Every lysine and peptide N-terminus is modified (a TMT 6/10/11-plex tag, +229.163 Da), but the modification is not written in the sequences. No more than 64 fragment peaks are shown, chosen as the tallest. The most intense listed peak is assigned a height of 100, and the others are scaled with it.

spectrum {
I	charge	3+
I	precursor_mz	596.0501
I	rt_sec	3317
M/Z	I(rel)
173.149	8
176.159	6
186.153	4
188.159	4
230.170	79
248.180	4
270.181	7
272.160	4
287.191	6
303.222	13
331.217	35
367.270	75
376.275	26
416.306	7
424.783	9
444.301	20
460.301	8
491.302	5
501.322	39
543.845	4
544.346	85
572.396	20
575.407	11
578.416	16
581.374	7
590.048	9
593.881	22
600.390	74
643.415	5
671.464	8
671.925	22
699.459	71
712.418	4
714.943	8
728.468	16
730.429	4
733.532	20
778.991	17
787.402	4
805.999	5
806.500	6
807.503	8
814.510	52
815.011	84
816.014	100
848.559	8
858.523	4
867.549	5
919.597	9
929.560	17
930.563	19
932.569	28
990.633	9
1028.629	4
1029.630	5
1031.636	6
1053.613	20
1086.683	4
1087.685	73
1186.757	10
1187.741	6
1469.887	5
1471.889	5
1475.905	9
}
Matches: {"TLGVVPAADKK": 0.99}
Formula: C73[13C]12H147N16[15N]3O21; Monoisotopic mass: 1785.1333 Da; Precursor error: -2.7 ppm; Explained intensity: 63%; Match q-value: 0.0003; Neutral mass: 1785.128 Da; Stretches of unproven order: none
Marked peaks: 230.170 = tag ion, 270.181 = internal LGV, 303.222 = a1, 331.217 = b1, 367.270 = y2++, 376.275 = y1, 416.306 = a2, 424.783 = y3++, 444.301 = b2, 460.301 = y4++, 501.322 = b3, 544.346 = y6++, 572.396 = a4, 590.048 = prec-H2O+++, 593.881 = y7++, 600.390 = b4, 643.415 = y8++, 671.464 = a5, 671.925 = y9++, 699.459 = b5, 712.418 = internal PAADK, 728.468 = y10++, 733.532 = y2, 848.559 = y3, 867.549 = b7, 919.597 = y4, 990.633 = y5, 1053.613 = b9, 1087.685 = y6, 1186.757 = y7

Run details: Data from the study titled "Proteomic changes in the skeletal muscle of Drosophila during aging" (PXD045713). Source organism: Drosophila melanogaster. The sample: run type: fraction series; strain: w1118; material: thorax (skeletal muscle), male; mixed conditions: age 1 week and 8 weeks; fraction: 4. The digest was prepared with trypsin. Recorded with HCD fragmentation (instrument: Orbitrap Fusion).